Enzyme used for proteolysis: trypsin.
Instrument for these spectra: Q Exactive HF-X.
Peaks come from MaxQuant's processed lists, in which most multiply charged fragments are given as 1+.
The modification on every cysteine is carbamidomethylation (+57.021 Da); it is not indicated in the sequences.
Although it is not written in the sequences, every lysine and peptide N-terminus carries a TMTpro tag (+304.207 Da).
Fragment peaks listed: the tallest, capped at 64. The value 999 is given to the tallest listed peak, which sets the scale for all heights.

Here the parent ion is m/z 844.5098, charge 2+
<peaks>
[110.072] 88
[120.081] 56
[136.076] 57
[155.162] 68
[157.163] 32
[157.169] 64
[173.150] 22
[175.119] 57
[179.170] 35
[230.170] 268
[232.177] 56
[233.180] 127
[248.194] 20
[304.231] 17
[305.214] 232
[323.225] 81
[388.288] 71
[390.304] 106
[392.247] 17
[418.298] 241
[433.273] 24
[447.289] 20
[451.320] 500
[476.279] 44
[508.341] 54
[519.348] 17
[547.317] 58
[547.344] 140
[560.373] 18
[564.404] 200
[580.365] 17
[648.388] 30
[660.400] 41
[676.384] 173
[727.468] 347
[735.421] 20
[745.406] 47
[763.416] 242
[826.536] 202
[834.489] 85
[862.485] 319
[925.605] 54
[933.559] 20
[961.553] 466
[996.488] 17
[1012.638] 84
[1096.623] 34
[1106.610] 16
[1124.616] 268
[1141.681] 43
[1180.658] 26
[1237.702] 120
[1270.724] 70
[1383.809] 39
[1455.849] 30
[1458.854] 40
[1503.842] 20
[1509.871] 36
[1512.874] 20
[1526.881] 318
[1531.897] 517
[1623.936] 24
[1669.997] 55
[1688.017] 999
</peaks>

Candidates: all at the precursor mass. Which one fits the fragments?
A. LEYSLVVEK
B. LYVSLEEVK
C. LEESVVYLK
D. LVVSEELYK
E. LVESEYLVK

Candidate C.

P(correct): 99%
Interpreted peaks:
ion	m/z
y(1)	451.32
y(2)	564.40
y(3)	727.47
y(4)	826.54
y(5)	925.61
y(6)	1012.64
y(7)	1141.68
y(8)	1270.72
b(1)	418.30
b(2)	547.34
b(3)	676.38
b(4)	763.42
b(5)	862.49
b(6)	961.55
b(7)	1124.62
b(8)	1237.70
b(4)-H2O	745.41
b(7)-H2O	1106.61
a(1)	390.30
a(2)	519.35
a(3)	648.39
a(4)	735.42
a(5)	834.49
a(6)	933.56
a(7)	1096.62
precursor	1688.02
imm(Y)	136.08
intact tag	305.21